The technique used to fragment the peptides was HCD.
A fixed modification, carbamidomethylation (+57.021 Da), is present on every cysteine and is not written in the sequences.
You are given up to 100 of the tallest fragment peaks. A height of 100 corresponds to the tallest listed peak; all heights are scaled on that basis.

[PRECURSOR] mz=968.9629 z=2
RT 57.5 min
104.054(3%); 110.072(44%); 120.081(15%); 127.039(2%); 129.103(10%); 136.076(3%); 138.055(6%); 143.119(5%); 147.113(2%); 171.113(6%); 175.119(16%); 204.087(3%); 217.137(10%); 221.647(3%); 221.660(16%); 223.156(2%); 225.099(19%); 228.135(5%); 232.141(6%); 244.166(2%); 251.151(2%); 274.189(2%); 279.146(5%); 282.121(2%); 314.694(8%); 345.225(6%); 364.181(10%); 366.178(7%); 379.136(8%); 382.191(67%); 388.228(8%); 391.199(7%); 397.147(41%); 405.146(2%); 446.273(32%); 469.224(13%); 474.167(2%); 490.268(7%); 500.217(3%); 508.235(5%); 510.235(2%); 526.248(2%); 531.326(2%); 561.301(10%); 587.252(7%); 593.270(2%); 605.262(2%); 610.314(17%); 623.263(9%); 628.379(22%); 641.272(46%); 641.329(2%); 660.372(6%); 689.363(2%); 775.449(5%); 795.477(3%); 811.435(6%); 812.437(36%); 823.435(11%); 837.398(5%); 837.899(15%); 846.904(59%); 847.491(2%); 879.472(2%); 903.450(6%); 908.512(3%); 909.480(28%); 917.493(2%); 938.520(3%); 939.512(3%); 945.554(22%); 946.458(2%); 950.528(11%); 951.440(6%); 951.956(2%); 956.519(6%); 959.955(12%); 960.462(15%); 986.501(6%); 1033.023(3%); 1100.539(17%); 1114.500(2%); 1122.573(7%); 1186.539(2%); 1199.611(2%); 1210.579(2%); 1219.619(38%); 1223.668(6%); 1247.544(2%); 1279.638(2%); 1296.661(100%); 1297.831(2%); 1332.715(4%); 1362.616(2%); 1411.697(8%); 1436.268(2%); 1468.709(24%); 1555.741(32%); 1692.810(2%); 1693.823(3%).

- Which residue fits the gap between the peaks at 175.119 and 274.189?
  For a gap of 99.070, the match is valine (V), with residue mass 99.068.

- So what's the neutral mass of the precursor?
  1935.911 Da, the result of (m/z minus 1.00728) times 2.

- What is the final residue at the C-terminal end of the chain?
  That is arginine (R).

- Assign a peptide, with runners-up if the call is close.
  MIHSGDPVNYYVDTAVR
Conf.: 0.99
Could also be: nothing close

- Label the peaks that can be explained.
  175.119 → y1
274.189 → y2
345.225 → y3
446.273 → y4
561.301 → y5
660.372 → y6
823.435 → y7
986.501 → y8
1100.539 → y9
1199.611 → y10
1296.661 → y11
1411.697 → y12
1468.709 → y13
1555.741 → y14
1692.810 → y15
846.904 → y15^2
903.450 → y16^2
382.191 → b3
469.224 → b4
526.248 → b5
641.272 → b6
837.398 → b8
951.440 → b9
1114.500 → b10
1279.638 → y11-NH3
837.899 → y15-H2O^2
364.181 → b3-H2O
508.235 → b5-H2O
623.263 → b6-H2O
217.137 → a2
959.955 → precursor-H2O^2
960.462 → precursor-NH3^2
143.119 → int. AV-CO
171.113 → int. AV
223.156 → int. IH-CO
225.099 → int. HS
251.151 → int. IH
282.121 → int. HSG
397.147 → int. HSGD
104.054 → imm(M)
110.072 → imm(H)
136.076 → imm(Y)
1693.823 → y15 iso1

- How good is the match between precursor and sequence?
  m/z (calc) = 968.9647; error = -1.9 ppm.

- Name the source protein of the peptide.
  Small ribosomal subunit protein uS3 (RPS3, P23396), residues 157 to 173.

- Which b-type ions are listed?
  b3, b4, b5, b6, b8, b9 and b10.

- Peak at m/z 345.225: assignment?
  m/z 345.225 is identified as y3, representing the last 3 residues (AVR), charge 1+.